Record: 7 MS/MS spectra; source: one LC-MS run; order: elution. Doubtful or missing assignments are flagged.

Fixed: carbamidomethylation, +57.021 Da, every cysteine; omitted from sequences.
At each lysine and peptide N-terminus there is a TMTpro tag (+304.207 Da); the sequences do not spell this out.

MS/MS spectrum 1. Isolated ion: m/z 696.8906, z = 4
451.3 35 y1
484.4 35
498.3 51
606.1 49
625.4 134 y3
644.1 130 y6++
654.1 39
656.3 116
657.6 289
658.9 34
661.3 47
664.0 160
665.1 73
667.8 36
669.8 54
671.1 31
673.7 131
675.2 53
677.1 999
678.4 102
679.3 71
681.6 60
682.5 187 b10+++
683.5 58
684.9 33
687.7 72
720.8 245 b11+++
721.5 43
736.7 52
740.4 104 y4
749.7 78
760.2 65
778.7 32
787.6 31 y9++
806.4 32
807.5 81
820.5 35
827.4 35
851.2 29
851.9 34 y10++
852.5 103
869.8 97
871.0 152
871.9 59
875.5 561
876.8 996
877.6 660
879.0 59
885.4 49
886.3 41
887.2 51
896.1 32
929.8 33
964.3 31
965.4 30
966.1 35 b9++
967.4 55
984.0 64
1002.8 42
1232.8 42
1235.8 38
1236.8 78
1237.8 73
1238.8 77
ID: KEESETAN[+0.9840]KNDSSK (likely, 70%); else KEESETANKN[+0.9840]DSSK (unlikely, 10%)

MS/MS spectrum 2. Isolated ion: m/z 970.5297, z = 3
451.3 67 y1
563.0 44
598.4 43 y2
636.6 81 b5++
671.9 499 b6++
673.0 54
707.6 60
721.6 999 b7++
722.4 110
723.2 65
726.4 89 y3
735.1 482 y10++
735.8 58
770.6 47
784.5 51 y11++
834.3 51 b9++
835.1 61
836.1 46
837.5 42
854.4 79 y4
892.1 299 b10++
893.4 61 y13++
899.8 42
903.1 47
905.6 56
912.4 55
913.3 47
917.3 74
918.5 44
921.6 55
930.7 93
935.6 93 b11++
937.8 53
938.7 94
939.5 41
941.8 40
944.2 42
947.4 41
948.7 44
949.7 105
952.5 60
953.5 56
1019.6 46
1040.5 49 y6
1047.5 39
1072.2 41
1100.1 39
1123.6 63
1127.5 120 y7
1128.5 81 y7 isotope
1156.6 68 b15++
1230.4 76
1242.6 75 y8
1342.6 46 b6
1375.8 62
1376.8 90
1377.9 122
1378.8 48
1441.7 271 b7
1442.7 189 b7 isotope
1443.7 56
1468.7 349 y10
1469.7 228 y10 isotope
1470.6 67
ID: EKEEFAVPEN[+0.9840]SSVQQFK (probable, 95%)

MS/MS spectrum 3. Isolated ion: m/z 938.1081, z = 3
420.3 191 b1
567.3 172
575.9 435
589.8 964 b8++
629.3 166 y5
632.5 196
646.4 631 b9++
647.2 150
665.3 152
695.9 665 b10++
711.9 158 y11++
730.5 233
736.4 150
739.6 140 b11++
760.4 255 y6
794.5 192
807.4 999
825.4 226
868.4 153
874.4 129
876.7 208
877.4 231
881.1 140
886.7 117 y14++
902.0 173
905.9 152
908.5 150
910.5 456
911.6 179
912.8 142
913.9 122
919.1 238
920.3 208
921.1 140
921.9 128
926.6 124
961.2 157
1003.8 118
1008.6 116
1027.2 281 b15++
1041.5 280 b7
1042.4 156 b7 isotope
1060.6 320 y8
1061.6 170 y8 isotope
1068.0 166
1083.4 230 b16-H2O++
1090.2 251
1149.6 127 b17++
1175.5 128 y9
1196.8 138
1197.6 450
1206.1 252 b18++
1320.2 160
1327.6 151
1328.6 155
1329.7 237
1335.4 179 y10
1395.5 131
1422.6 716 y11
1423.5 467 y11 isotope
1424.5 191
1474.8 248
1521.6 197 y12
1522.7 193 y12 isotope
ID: N[+0.9840]GETYNGHLVSCDNWMNINLR (likely, 65%); else NGETYN[+0.9840]GHLVSCDNWMNINLR (unlikely, 30%)

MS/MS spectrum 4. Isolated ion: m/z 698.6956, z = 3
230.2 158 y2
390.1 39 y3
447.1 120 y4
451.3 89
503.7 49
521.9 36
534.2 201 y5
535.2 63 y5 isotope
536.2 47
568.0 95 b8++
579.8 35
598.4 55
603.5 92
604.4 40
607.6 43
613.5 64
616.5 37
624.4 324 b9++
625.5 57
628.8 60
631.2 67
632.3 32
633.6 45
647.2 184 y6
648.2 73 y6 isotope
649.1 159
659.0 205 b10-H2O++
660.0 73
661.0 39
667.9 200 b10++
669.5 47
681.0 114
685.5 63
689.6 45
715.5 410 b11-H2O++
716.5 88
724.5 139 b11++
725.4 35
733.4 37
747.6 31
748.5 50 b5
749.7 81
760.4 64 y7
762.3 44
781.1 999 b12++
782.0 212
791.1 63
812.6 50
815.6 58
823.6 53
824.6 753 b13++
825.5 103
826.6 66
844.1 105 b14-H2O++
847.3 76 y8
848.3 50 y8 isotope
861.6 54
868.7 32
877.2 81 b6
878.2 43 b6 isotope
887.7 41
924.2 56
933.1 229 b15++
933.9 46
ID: GSLSVEEQLSLISGCPN (probable, 90%)

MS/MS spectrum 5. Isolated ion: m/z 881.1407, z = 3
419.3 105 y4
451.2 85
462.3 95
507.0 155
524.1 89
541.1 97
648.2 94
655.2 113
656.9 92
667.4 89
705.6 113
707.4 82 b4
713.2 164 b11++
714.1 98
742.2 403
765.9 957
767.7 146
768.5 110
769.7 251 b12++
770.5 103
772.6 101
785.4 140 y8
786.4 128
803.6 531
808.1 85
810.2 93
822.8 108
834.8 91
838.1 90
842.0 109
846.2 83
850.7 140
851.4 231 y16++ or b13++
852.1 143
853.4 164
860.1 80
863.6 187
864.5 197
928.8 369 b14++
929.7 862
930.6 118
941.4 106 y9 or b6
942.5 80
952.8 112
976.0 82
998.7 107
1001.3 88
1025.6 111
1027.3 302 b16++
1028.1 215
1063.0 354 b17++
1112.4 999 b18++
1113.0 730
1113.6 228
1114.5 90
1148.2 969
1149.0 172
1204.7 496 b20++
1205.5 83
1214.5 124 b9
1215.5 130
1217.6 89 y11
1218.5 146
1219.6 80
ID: TATESFASDPILYRPVAVALDT (likely, 70%)

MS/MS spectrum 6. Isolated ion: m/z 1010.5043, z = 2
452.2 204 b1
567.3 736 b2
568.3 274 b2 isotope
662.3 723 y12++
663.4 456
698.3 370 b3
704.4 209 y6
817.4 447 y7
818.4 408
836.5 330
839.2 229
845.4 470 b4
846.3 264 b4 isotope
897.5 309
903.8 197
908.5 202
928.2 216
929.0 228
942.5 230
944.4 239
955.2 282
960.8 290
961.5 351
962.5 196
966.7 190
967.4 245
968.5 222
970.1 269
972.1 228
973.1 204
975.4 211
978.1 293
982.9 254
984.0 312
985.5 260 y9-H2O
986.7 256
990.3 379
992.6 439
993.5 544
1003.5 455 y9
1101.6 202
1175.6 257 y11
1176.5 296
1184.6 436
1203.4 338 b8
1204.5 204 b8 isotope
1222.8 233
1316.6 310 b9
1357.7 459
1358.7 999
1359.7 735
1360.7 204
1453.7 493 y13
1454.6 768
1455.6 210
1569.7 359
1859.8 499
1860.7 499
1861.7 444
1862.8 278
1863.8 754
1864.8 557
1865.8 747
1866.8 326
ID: FDMFGDGELLTQ[+0.9840]VSR (probable, 95%)

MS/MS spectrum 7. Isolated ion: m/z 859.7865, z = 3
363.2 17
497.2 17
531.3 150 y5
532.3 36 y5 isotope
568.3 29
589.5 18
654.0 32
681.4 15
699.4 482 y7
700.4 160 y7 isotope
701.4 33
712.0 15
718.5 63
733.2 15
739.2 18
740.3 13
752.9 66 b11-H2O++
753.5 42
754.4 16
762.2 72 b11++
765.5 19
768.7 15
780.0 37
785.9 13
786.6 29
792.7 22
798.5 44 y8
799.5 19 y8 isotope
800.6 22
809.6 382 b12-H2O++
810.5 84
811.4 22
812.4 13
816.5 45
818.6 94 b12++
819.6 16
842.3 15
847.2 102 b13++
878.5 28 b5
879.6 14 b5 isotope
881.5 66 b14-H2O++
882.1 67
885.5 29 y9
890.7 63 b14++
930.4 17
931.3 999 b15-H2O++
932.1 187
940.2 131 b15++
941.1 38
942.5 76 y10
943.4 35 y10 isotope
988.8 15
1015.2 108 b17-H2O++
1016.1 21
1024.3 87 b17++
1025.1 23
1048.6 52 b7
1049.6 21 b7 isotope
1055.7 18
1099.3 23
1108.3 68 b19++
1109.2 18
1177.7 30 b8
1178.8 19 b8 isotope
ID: FVDVLGLEEESLGSVPAPACAL (confident, 99%)

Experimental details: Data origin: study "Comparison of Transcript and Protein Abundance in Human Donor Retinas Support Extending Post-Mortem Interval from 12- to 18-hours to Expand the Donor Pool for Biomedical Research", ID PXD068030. Derived from Homo sapiens. The sample: material: retina (macular punch inferior to fovea); mixed in multiplex: post-mortem interval 12 h and 18 h, 7 donors; fraction: high pH fraction 25% acetonitrile. Enzyme: trypsin. Run on Orbitrap Eclipse, fragmented with CID. Low-resolution MS/MS; allow 0.5 m/z on fragment masses.